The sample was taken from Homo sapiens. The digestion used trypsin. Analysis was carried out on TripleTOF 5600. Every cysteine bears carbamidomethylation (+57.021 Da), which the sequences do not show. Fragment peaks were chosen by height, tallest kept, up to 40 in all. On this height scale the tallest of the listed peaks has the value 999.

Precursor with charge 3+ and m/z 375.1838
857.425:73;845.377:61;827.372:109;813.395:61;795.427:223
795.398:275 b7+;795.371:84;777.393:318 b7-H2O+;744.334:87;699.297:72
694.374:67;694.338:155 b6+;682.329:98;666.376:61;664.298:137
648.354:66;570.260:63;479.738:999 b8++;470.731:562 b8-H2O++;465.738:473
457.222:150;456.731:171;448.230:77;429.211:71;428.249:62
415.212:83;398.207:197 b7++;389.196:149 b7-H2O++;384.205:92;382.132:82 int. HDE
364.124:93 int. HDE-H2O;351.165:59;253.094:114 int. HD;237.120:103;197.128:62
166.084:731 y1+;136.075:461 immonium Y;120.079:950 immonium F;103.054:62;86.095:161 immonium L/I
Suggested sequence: AKHDELTYF - 0.90
Calculated mass: 1122.5346 Da | Precursor error: -4.4 ppm | Intensity explained: 66% | Cleavages seen: 3 of 8 | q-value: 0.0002 | From protein: Cystatin-B (CSTB, P04080) | Precursor neutral mass: 1122.530 Da